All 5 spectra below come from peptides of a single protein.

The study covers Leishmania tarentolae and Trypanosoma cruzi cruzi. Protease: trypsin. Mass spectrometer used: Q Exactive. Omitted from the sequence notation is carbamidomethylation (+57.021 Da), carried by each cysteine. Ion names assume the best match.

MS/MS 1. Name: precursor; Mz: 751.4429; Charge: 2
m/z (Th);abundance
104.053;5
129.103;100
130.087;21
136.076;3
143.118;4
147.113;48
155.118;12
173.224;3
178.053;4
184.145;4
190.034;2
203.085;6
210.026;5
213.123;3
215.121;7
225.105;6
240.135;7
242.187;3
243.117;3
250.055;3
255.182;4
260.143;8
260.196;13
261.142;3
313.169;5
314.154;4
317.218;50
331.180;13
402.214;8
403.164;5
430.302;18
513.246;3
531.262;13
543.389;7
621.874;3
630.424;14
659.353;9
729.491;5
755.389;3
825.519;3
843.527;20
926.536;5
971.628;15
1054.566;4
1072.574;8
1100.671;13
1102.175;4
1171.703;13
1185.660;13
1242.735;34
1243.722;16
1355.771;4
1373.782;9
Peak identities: 104.053 = imm. M; 129.103 = y1-H2O; 130.087 = y1-NH3; 147.113 = y1; 203.085 = int. MA; 242.187 = y2-H2O; 243.117 = b2-NH3; 260.143 = b2; 260.196 = y2; 313.169 = b3-H2O; 314.154 = b3-NH3; 317.218 = y3; 331.180 = b3; 402.214 = b4; 403.164 = int. MAAE; 430.302 = y4; 513.246 = b5-H2O; 531.262 = b5; 543.389 = y5; 621.874 = y12 2+; 630.424 = y6; 659.353 = b6; 729.491 = y7; 755.389 = b7-H2O; 825.519 = y8-H2O; 843.527 = y8; 971.628 = y9; 1054.566 = b10-H2O; 1072.574 = b10; 1100.671 = y10; 1171.703 = y11; 1185.660 = b11; 1242.735 = y12; 1355.771 = b13; 1373.782 = y13
Peptide candidates: {"KMAAEKNVSLIGIK": "99%"}

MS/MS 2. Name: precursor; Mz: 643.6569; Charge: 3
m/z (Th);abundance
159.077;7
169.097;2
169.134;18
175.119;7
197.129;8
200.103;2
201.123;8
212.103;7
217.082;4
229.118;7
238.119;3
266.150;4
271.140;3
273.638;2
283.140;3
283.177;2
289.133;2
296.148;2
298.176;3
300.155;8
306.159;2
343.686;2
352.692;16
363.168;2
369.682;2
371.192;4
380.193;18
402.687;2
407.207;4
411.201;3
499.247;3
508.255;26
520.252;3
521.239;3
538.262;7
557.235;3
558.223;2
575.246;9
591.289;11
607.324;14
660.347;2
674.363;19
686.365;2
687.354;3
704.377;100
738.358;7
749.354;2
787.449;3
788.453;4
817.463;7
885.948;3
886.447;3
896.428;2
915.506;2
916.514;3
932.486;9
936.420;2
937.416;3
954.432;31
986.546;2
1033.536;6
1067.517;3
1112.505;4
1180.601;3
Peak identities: 159.077 = b2; 169.097 = int. PA; 169.134 = int. PV-CO; 175.119 = y1; 197.129 = int. PV; 201.123 = int. VT; 212.103 = int. NP; 217.082 = int. TD; 229.118 = int. DI; 238.119 = b3-H2O; 266.150 = int. PPA; 283.140 = int. PAN; 289.133 = y2-NH3; 298.176 = int. PVT; 306.159 = y2; 343.686 = y6-H2O 2+; 352.692 = y6 2+; 363.168 = int. NFT; 380.193 = int. PPAN; 407.207 = y3; 508.255 = y4; 520.252 = b6-H2O; 521.239 = b6-NH3; 538.262 = b6; 575.246 = int. PNFTD; 591.289 = int. PPANPN; 607.324 = y5; 686.365 = y6-H2O; 687.354 = y6-NH3; 704.377 = y6; 749.354 = b8; 817.463 = y7; 885.948 = y16 2+; 886.447 = y16 2+ isotope; 896.428 = b9; 932.486 = y8; 1033.536 = y9; 1112.505 = b11; 1180.601 = y10
Peptide candidates: {"GTPPANPNFTDIPVTTMR": "99%"}

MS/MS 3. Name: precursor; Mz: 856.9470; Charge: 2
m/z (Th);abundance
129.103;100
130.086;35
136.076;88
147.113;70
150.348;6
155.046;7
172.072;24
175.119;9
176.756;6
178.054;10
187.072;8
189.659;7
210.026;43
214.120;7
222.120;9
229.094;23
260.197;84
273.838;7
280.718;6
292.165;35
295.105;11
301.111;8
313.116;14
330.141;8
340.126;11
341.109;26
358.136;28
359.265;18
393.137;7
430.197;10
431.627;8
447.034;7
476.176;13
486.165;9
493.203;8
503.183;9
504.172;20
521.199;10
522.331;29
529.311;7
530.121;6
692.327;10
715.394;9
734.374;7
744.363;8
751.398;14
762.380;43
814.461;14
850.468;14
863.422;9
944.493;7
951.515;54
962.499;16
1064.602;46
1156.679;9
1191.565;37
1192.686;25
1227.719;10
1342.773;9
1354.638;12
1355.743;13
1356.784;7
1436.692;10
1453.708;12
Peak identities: 129.103 = y1-H2O; 130.086 = y1-NH3; 136.076 = imm. Y; 147.113 = y1; 155.046 = b2-NH3; 172.072 = b2; 187.072 = int. GE; 214.120 = int. VN; 229.094 = b3; 260.197 = y2; 292.165 = int. YK; 330.141 = a4; 340.126 = b4-H2O; 341.109 = b4-NH3; 358.136 = b4; 359.265 = y3; 430.197 = int. TVND; 493.203 = a5; 503.183 = b5-H2O; 504.172 = b5-NH3; 521.199 = b5; 522.331 = y4; 734.374 = y6-NH3; 744.363 = b7-H2O; 751.398 = y6; 762.380 = b7; 850.468 = y7; 863.422 = b8; 944.493 = b9-H2O; 951.515 = y8; 962.499 = b9; 1064.602 = y9; 1191.565 = b11; 1192.686 = y10; 1354.638 = b12; 1453.708 = b13
Peptide candidates: {"GNGEYKITVNDYVIK": "99%"}

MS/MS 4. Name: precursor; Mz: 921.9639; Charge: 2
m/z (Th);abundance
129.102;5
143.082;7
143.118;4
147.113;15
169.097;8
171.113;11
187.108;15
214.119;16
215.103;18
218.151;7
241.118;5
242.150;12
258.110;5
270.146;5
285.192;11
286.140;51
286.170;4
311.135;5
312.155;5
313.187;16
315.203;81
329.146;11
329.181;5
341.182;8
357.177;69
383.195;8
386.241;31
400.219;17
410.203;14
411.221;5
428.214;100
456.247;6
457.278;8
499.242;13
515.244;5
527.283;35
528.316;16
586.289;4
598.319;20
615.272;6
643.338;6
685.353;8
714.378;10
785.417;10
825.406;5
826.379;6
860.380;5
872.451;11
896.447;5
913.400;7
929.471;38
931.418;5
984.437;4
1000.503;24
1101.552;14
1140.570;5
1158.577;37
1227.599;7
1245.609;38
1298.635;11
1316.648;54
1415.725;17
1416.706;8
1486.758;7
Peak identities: 129.102 = y1-H2O; 143.082 = int. AA; 143.118 = int. VA-CO; 147.113 = y1; 169.097 = int. AP; 171.113 = int. VA; 187.108 = a2; 214.119 = int. AAA; 215.103 = b2; 218.151 = y2; 242.150 = int. VAA; 258.110 = int. AAD; 286.140 = b3; 313.187 = int. VAAA; 315.203 = y3; 329.146 = int. AADA; 329.181 = a4; 357.177 = b4; 386.241 = y4; 400.219 = a5; 410.203 = b5-H2O; 428.214 = b5; 457.278 = y5; 527.283 = b6; 528.316 = y6; 598.319 = b7; 643.338 = y7; 685.353 = b8; 714.378 = y8; 785.417 = y9; 825.406 = b10-H2O; 872.451 = y10; 896.447 = b11-H2O; 929.471 = y11; 1000.503 = y12; 1101.552 = y13; 1140.570 = y14-H2O; 1158.577 = y14; 1227.599 = y15-H2O; 1245.609 = y15; 1298.635 = y16-H2O; 1316.648 = y16; 1415.725 = y17; 1486.758 = y18
Peptide candidates: {"DVAAAVASGTAGSAADAAAPAK": "99%"}

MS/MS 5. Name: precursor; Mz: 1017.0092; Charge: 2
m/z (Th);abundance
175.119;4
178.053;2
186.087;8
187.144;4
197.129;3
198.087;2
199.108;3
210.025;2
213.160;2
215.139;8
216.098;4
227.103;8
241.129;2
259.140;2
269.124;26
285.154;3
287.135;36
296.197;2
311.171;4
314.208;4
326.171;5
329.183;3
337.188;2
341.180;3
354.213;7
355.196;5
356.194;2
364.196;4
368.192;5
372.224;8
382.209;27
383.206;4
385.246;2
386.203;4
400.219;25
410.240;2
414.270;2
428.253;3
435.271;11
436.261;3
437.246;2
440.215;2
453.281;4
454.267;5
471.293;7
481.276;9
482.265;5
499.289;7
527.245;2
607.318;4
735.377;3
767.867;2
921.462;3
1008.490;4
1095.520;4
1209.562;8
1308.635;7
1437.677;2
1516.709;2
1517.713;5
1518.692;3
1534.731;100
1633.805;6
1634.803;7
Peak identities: 175.119 = y1; 186.087 = b2; 187.144 = int. TL-CO; 197.129 = int. VP; 198.087 = int. NT-H2O; 199.108 = int. PE-CO; 213.160 = int. LV; 215.139 = int. TL; 216.098 = int. NT; 227.103 = int. PE; 259.140 = a3; 269.124 = b3-H2O; 287.135 = b3; 296.197 = int. TLV-H2O; 311.171 = int. NTL-H2O; 314.208 = int. TLV; 326.171 = int. VPE; 329.183 = int. NTL; 372.224 = a4; 382.209 = b4-H2O; 400.219 = b4; 428.253 = int. NTLV; 435.271 = y3; 440.215 = int. PEVN; 471.293 = a5; 481.276 = b5-H2O; 482.265 = b5-NH3; 499.289 = b5; 527.245 = int. PEVNS; 607.318 = y5; 735.377 = y6; 767.867 = y13 2+; 921.462 = y7; 1008.490 = y8; 1095.520 = y9; 1209.562 = y10; 1308.635 = y11; 1437.677 = y12; 1516.709 = y13-H2O; 1517.713 = y13-NH3; 1534.731 = y13; 1633.805 = y14; 1634.803 = y14 isotope
Peptide candidates: {"ANTLVPEVNSSWQGDFIR": "99%"}

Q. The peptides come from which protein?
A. Dihydrolipoamide acetyltransferase component of pyruvate dehydrogenase complex (LtaPh_3627200, A0A640KUM4, Leishmania tarentolae).

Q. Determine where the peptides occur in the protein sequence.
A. KMAAEKNVSLIGIK (156-169), DVAAAVASGTAGSAADAAAPAK (182-203), GTPPANPNFTDIPVTTMR (221-238), GNGEYKITVNDYVIK (278-292), ANTLVPEVNSSWQGDFIR (297-314).

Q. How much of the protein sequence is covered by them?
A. 87 out of 463 residues (19%).